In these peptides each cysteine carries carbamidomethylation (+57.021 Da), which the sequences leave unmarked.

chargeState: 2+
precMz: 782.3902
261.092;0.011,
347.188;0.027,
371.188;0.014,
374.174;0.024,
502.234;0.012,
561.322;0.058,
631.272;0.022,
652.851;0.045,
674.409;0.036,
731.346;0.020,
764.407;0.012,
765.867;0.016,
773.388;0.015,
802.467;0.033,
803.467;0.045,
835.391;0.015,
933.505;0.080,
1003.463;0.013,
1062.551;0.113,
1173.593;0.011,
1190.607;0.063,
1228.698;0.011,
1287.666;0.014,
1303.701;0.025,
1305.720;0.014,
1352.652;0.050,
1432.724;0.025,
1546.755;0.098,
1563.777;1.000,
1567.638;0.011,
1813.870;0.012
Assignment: MELQEMQLK[hydroxyisobutyryl]EAK
Match probability: 90%
Not ruled out: none in contention
Chemical formula: C66H114N16O23S2; Calculated monoisotopic mass: 1562.7684 Da; Mass error: -1.6 ppm; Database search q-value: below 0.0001; Organism: Mus musculus; Precursor neutral mass: 1562.766 Da
Ion assignments: y3 = 347.188, y4 = 561.322, y5 = 674.409, y6 = 802.467, y7 = 933.505, y8 = 1062.551, y9 = 1190.607, y10 = 1303.701, y11 = 1432.724, b2 = 261.092, b3 = 374.174, b4 = 502.234, b5 = 631.272, b8 = 1003.463, y9-NH3 = 1173.593, p-H2O 2+ = 773.388, p = 1563.777

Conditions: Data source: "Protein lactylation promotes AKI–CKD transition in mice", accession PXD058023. Source organism: Mus musculus. Sample details: material: kidney. Proteolysis: trypsin. Recorded on timsTOF Pro. Where isotope peaks gave a fragment's charge, it was converted to its singly charged m/z.